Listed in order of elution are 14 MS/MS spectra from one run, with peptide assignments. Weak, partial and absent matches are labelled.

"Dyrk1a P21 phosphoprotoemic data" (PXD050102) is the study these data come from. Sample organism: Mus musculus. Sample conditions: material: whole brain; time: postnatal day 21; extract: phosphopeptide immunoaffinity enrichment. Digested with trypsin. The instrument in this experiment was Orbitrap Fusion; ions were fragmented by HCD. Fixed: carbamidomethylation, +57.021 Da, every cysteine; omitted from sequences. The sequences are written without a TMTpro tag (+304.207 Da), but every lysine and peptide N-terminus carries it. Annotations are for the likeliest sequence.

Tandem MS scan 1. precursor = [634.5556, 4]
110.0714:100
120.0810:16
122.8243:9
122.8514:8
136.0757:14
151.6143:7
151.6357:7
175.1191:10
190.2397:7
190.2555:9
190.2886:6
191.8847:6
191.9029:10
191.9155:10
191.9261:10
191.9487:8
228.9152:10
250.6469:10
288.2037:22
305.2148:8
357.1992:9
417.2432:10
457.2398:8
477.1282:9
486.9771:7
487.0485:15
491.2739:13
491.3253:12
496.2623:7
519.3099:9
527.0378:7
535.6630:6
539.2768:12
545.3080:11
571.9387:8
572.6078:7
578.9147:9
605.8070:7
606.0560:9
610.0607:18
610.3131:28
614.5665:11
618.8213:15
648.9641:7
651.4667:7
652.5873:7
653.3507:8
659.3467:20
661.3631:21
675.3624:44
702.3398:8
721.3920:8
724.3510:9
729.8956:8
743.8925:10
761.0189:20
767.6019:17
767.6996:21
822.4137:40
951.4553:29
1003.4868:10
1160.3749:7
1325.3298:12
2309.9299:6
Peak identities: y1 +R 175.1191; y2 +L 288.2037; y3 +E 417.2432; y4 +Q 545.3080; y5 +N 659.3467; y6 +Y 822.4137; y7 +E 951.4553; b9(2+) 724.3510; b11(3+) +HE 571.9387; b8-98(2+) 618.8213; b9-98(2+) 675.3624; b10-98(2+) 743.8925; prec-98(4+) 610.0607; H immonium 110.0714; F immonium 120.0810; Y immonium 136.0757; tag ion 305.2148; prec-98(4+) iso1 610.3131
ID: QS(+79.97)FNSRETLHEYNQELR (0.55); or QSFNS(+79.97)RETLHEYNQELR (0.20); or QSFNSRET(+79.97)LHEYNQELR (0.20)
Positional isomers that this scan does not fully resolve.

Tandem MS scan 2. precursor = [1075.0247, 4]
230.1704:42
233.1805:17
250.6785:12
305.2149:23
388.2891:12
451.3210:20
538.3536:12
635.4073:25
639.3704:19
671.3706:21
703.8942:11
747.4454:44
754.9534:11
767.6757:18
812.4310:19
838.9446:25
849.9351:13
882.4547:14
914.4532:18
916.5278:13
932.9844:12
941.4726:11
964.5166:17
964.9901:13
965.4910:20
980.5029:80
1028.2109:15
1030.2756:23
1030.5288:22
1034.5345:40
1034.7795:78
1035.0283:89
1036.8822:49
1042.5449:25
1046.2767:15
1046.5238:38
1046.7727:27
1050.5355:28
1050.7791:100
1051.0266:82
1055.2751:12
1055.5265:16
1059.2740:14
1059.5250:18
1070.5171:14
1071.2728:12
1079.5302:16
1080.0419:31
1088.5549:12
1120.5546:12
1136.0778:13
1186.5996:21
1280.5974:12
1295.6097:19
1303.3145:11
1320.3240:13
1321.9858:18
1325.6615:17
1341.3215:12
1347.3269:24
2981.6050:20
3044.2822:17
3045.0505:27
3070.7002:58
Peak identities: y1 +K 451.3210; y2 +S 538.3536; y4 +NC 812.4310; y5 +E 941.4726; y6 +E 1070.5171; y9(2+) +SSK 838.9446; y12(2+) +PGE 980.5029; b6(2+) 671.3706; b9(2+) +ENN 849.9351; b10(2+) +E 914.4532; b11(2+) +T 964.9901; y14-98(2+) 1079.5302; y15-98(2+) 1136.0778; y16-98(2+) 1186.5996; b14-98(2+) 1120.5546; prec-98(4+) 1050.5355; tag ion 305.2149; b11(2+) iso1 965.4910; prec-98(4+) iso1 1050.7791; prec-98(4+) iso2 1051.0266
ID: M(+15.99)KVENDENNETLS(+79.97)EPGESSKEENCSK (0.90)
Error: +3.2 ppm; Residues the ladder does not order: M1-D6, E7-N9, L12-E14, P15-E17, S18-K20, N23-C24

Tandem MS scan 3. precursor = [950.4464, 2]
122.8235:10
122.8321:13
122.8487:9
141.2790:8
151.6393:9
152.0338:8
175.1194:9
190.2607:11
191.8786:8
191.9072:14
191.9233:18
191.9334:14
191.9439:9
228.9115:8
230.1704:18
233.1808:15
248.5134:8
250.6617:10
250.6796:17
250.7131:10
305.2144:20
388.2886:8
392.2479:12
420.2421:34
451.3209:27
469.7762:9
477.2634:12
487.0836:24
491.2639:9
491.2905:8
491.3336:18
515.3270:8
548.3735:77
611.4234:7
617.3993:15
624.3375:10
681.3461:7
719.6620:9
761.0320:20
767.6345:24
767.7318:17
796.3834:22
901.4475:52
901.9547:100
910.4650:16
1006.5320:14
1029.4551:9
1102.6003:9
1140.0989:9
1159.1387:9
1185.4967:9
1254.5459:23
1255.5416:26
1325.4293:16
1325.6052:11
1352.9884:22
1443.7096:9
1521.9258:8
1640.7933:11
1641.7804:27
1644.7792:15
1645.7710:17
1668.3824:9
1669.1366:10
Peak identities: y1 +K 451.3209; y2 +P 548.3735; b1 +D 420.2421; b2 +G 477.2634; b3 +F 624.3375; b4 +G 681.3461; b5 +D 796.3834; y3-98 617.3993; y6-98 1006.5320; b9-98 1254.5459; a1 392.2479; prec-98(2+) 901.4475; tag ion 305.2144; prec-98(2+) iso1 901.9547; b9-98 iso1 1255.5416
ID: DGFGDTCQS(+79.97)PK (0.98)
Error: +2.7 ppm; Residues the ladder does not order: T6-S9

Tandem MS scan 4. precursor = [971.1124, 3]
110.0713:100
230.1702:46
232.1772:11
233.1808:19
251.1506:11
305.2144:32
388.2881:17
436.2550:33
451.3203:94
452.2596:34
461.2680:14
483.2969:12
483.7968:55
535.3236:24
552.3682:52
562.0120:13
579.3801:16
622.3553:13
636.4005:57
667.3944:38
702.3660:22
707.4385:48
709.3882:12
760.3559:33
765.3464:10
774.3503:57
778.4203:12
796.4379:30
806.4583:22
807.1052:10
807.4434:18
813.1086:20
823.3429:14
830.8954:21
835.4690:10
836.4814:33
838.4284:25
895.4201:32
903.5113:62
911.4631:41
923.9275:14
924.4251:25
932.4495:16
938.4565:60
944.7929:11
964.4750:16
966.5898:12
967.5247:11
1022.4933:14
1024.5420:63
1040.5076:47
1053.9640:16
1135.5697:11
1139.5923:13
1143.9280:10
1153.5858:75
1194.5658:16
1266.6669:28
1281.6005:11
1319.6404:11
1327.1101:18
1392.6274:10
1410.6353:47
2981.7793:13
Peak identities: y1 +K 451.3203; y2 +Q 579.3801; y3 +G 636.4005; y4 +A 707.4385; y5 +E 836.4814; y6 +M 967.5247; y7 +G 1024.5420; y8 +E 1153.5858; y9 +L 1266.6669; y10(2+) +H 702.3660; b1 +M 436.2550; b2 +V 535.3236; b3 +S 622.3553; b4 +S 709.3882; b5 +E 838.4284; b12(2+) 823.3429; y8-18 1135.5697; b7-98 964.4750; b9-98 1194.5658; b10-98 1281.6005; b11-98 1410.6353; b12-98(2+) 774.3503; b13-98(2+) 830.8954; b14-98(2+) 895.4201; b15-98(2+) 923.9275; b17-98(2+) 1053.9640; prec-98(3+) 938.4565; internal-HL 251.1506; H immonium 110.0713; tag ion 305.2144; b15-98(2+) iso1 924.4251
ID: MVSSEGS(+79.97)TESEHLEGMEAGQK (0.80); or MVSSEGST(+79.97)ESEHLEGMEAGQK (0.15)
Positional isomers that this scan does not fully resolve.

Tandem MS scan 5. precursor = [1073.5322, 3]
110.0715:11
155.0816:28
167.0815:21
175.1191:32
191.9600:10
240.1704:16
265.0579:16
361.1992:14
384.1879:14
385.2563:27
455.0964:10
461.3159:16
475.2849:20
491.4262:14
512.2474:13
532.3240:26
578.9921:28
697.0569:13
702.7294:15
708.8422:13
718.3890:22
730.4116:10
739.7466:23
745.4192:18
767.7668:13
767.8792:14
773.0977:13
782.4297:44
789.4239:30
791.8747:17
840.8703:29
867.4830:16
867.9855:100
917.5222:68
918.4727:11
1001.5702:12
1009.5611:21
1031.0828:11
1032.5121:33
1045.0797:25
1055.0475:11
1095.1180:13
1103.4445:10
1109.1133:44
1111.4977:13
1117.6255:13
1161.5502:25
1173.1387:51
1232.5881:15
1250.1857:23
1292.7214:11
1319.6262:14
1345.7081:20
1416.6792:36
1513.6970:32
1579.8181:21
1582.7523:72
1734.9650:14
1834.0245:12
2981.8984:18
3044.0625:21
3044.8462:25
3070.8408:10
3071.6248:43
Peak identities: y1 +R 175.1191; y9 1001.5702; y13 1345.7081; y15 +PH 1579.8181; b8 1111.4977; b2-98 475.2849; H immonium 110.0715
ID: TS(+79.97)PDSAPAPTAASTPHGSAESTANLLLNR (0.45); or TSPDS(+79.97)APAPTAASTPHGSAESTANLLLNR (0.10); or something unlisted (0.45)
Positional isomers that this scan does not fully resolve.

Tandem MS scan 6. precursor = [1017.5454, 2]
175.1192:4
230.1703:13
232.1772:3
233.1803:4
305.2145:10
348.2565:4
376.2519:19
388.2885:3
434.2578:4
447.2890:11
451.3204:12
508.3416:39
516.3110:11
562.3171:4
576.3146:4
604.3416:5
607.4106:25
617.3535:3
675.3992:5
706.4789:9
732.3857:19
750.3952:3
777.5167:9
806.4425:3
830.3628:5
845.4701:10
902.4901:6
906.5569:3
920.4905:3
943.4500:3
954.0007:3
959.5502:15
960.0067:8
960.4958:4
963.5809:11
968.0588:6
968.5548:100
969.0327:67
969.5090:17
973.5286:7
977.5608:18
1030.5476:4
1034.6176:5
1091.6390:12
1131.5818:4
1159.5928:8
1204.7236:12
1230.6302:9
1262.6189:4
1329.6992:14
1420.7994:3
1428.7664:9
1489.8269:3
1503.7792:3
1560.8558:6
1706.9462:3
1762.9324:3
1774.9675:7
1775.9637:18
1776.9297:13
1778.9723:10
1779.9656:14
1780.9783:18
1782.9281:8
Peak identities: y1 +K 451.3204; y2 +G 508.3416; y3 +V 607.4106; y4 +V 706.4789; y5 +A 777.5167; y6 +E 906.5569; y7 +G 963.5809; y8 +A 1034.6176; y9 +G 1091.6390; y10 +L 1204.7236; y12 +TD 1420.7994; b1 +A 376.2519; b2 +A 447.2890; b5 +S(+79.97)TD 830.3628; b6 +L 943.4500; y13-98 1489.8269; y14-98 1560.8558; b3-98 516.3110; b4-98 617.3535; b5-98 732.3857; b6-98 845.4701; b7-98 902.4901; b8-98 973.5286; b9-98 1030.5476; b10-98 1159.5928; b11-98 1230.6302; b12-98 1329.6992; b13-98 1428.7664; a1 348.2565; prec-98(2+) 968.5548; tag ion 305.2145
ID: AAS(+79.97)TDLGAGEAVVGK (0.98)
Error: +3.5 ppm; Residues the ladder does not order: T4-D5

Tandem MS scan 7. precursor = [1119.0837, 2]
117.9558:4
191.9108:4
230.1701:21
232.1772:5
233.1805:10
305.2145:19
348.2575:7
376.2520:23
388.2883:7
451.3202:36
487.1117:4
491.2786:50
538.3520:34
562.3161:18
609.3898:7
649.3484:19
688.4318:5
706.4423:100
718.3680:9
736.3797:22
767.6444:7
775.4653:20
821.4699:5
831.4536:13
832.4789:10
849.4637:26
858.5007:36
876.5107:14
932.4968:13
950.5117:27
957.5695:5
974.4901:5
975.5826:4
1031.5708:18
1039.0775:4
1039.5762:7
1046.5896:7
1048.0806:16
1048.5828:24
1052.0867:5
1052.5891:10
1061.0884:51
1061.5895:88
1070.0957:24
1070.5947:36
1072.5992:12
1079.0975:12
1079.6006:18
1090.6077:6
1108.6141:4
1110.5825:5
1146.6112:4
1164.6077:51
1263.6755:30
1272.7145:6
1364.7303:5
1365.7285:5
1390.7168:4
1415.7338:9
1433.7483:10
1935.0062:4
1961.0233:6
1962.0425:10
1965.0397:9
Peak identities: y1 +K 451.3202; y2 +S 538.3520; y3 +A 609.3898; y4 +P 706.4423; y6 +TS(+79.97) 974.4901; b1 +A 376.2520; b2 +D 491.2786; b3 +A 562.3161; b4 +S 649.3484; b5 +S 736.3797; b6 +L 849.4637; b7 +T 950.5117; b9 +VD 1164.6077; b10 +V 1263.6755; b11 +T 1364.7303; y4-18 688.4318; y5-98 775.4653; y6-98 876.5107; y7-98 975.5826; y8-98 1090.6077; b5-18 718.3680; b6-18 831.4536; b7-18 932.4968; b8-18 1031.5708; b12-98 1433.7483; a1 348.2575; a6 821.4699; prec-98(2+) 1070.0957; tag ion 305.2145; prec-98(2+) iso1 1070.5947; b11 iso1 1365.7285
ID: ADASSLTVDVTS(+79.97)PASK (0.99)
Error: +1.9 ppm; Residues the ladder does not order: V8-D9

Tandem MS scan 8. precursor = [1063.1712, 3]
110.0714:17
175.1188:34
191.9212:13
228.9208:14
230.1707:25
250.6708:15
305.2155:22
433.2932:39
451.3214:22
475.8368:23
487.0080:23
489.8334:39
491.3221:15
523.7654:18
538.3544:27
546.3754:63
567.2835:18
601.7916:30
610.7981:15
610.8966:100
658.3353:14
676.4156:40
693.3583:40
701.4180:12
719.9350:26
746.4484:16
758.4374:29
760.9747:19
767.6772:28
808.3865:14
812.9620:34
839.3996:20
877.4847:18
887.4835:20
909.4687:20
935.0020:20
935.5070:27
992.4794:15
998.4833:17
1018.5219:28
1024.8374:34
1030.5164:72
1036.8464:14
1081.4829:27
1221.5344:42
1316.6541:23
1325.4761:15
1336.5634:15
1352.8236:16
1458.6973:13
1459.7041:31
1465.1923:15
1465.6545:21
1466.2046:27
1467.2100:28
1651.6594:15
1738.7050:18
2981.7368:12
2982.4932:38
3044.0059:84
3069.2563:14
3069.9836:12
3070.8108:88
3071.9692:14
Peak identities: y1 +R 175.1188; y5 693.3583; y6 +D 808.3865; y9 +GSE 1081.4829; b2(2+) +KQ 433.2932; b3(2+) +I 489.8334; b4(2+) +I 546.3754; b5(2+) +E 610.8966; b6(2+) +M 676.4156; b7(2+) +S 719.9350; b9(2+) +AD 812.9620; b10(2+) +E 877.4847; b11(2+) +D 935.0020; y11-98 1221.5344; y12-98 1336.5634; y15-98 1651.6594; y16-98 1738.7050; b8-18(2+) 746.4484; prec-98(3+) 1030.5164; tag ion 305.2155; b11(2+) iso1 935.5070
ID: KQIIEMSADEDAS(+79.97)GSEDEEFIR (0.95)
Error: -0.2 ppm; Residues the ladder does not order: K1-Q2, A8-D9, A12-S13, G14-E16, E18-I21

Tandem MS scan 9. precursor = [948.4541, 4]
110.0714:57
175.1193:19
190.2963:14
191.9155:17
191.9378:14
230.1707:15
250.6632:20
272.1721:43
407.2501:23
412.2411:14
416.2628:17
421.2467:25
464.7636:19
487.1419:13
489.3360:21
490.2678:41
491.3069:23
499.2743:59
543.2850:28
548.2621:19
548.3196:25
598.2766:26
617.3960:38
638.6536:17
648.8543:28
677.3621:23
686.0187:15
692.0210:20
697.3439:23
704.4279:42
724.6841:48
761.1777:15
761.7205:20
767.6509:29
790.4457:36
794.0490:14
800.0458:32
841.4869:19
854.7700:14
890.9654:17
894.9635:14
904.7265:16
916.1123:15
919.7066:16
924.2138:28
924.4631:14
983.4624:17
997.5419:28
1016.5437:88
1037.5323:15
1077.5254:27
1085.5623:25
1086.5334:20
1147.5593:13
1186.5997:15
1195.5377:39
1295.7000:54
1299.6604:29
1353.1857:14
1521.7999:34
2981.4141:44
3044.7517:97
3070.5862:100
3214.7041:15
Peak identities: y1 +R 175.1193; y2 +P 272.1721; y4 +YI 548.3196; y5 +E 677.3621; y6 +L 790.4457; y8 +PE 1016.5437; y11(2+) +PLS(+79.97) 697.3439; b2 +AL 489.3360; b3 +Q 617.3960; b4 +S 704.4279; b5 +H 841.4869; b5(2+) 421.2467; b6(2+) +S 464.7636; b7(2+) +S(+79.97) 548.2621; b11(3+) 638.6536; b13(3+) +EE 724.6841; b15(3+) +PE 800.0458; y9-98 1085.5623; y9-98(2+) 543.2850; y11-98 1295.7000; y13-98 1521.7999; y19-98(2+) 1299.6604; b5-18(2+) 412.2411; b7-98 997.5419; b7-98(2+) 499.2743; b13-98(2+) 1037.5323; internal-PECKEE 1077.5254; H immonium 110.0714
ID: ALQSHSS(+79.97)PECKEEPEPLS(+79.97)PELEYIPR (0.95)
Error: +0.4 ppm; Residues the ladder does not order: A1-L2, P8-K11, P14-E15, P16-S18, P19-E20, Y23-I24

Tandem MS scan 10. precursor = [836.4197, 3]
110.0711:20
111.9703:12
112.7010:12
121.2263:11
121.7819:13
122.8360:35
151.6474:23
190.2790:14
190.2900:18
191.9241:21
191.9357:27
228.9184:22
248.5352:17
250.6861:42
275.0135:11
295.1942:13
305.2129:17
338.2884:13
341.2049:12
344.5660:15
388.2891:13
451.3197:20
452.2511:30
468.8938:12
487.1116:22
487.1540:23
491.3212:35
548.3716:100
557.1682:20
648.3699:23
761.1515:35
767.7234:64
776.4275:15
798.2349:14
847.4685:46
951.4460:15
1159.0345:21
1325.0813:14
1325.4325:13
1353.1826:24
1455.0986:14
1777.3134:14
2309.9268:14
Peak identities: y1 +K 451.3197; y2 +P 548.3716; b1 +M(+15.99) 452.2511; b3 +PV 648.3699; b4 +Q 776.4275; b5 +A 847.4685; tag ion 305.2129
ID: M(+15.99)PVQASS(+79.97)CEEVLDLPK (0.55); or M(+15.99)PVQAS(+79.97)SCEEVLDLPK (0.35)
Positional isomers that this scan does not fully resolve.

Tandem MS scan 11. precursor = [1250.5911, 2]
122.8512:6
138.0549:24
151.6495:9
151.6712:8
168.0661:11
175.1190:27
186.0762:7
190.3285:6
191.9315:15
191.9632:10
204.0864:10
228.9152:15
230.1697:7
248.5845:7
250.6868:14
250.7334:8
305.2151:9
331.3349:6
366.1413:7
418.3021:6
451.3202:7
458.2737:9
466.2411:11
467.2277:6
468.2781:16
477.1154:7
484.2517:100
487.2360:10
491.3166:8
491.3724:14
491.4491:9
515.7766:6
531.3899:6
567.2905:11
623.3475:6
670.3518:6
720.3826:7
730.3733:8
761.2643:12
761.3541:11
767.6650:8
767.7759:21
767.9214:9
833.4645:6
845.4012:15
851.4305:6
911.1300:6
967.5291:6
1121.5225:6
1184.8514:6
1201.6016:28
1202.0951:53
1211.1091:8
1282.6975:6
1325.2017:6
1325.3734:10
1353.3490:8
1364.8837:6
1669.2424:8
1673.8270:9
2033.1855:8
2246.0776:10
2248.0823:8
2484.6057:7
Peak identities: y1 +R 175.1190; y4 +PPD 484.2517; b1 +Y 468.2781; b3 +FD 730.3733; b4 +D 845.4012; y4-18 466.2411; y4-17 467.2277; y5-98 567.2905; prec-98(2+) 1201.6016; tag ion 305.2151; prec-98(2+) iso1 1202.0951
ID: YFDDEFTAQSITIT(+79.97)PPDR (0.80); or something unlisted (0.20)

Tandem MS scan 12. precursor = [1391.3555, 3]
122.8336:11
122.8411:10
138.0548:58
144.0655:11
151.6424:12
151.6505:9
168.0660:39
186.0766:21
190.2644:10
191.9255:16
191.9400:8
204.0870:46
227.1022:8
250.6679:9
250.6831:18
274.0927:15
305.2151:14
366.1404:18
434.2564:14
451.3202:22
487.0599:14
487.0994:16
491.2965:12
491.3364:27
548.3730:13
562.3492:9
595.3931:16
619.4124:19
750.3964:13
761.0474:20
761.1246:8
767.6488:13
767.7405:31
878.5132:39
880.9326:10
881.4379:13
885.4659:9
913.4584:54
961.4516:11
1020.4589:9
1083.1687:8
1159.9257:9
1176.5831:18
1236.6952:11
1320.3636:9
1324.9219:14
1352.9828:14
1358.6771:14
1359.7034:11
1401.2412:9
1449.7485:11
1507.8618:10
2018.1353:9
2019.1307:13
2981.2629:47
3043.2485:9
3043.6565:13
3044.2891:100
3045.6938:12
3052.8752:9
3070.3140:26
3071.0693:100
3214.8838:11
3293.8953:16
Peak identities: y5 595.3931; y8 +PGE 878.5132; y12 1236.6952; y15 +ATV 1507.8618; y21 2018.1353; y29(2+) 1449.7485; b1 +E 434.2564; b5 750.3964; b6 +Y 913.4584; b9-98 1176.5831; a6 885.4659; prec-98(3+) 1358.6771; tag ion 305.2151; y21 iso1 2019.1307
ID: ETGGTYPPS(+79.97)PPPHSS(+79.97)PTPAATVAATVSTAVPGEPLLPR (0.50); or ETGGTYPPS(+79.97)PPPHSSPT(+79.97)PAATVAATVSTAVPGEPLLPR (0.20); or ETGGTYPPS(+79.97)PPPHS(+79.97)SPTPAATVAATVSTAVPGEPLLPR (0.15); or something unlisted (0.15)
Positional isomers that this scan does not fully resolve.

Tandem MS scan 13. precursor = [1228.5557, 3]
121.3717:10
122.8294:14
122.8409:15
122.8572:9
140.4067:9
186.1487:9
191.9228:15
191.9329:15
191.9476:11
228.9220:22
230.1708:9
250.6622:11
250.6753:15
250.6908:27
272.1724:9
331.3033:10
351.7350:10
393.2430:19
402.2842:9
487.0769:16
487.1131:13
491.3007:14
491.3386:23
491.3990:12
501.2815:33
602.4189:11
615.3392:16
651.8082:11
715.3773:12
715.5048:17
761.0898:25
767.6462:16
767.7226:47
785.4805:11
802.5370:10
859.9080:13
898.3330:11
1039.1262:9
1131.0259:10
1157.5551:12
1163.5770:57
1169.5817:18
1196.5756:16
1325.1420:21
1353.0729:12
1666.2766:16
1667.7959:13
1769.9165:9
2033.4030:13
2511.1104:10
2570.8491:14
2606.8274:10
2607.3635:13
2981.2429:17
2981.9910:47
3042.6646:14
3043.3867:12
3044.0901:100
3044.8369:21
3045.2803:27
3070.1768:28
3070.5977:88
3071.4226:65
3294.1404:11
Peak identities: y2 +PR 272.1724; y6 785.4805; y6(2+) 393.2430; y8(2+) +TD 501.2815; y10(2+) +LD 615.3392; y12(2+) +AE 715.3773; y14(2+) +CE 859.9080; b3 +LLA 602.4189; b4 +L 715.5048; b5 +S 802.5370
ID: LLALSNES(+79.97)DS(+79.97)EENVCEAELDTDLFPRPR (0.70); or LLALS(+79.97)NES(+79.97)DSEENVCEAELDTDLFPRPR (0.10); or LLALS(+79.97)NESDS(+79.97)EENVCEAELDTDLFPRPR (0.10)
Positional isomers that this scan does not fully resolve.

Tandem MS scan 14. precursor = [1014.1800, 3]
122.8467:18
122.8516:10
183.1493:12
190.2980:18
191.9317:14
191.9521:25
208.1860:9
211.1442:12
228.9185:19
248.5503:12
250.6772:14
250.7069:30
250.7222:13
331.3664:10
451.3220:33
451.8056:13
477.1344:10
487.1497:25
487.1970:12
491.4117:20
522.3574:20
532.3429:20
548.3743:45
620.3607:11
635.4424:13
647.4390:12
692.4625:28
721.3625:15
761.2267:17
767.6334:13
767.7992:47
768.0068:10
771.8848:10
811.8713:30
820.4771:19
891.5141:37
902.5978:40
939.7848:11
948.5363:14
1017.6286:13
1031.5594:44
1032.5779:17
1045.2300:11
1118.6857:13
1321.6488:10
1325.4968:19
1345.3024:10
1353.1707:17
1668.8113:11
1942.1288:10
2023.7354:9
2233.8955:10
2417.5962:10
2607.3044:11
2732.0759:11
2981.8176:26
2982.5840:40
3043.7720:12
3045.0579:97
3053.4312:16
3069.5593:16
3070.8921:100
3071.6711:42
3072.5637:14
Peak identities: y1 +K 451.3220; y2 +A 522.3574; y3 +L 635.4424; y4 +G 692.4625; y6 +PL 902.5978; y6(2+) 451.8056; y7 +D 1017.6286; y8 +T 1118.6857; b3 +ESV 620.3607; b5 +SL 820.4771; b6 +A 891.5141; b7 +G 948.5363; b8-98 1031.5594
ID: ESVSLAGT(+79.97)PS(+79.97)DETLATDPLGLAK (0.50); or ESVSLAGT(+79.97)PSDET(+79.97)LATDPLGLAK (0.45)
Positional isomers that this scan does not fully resolve.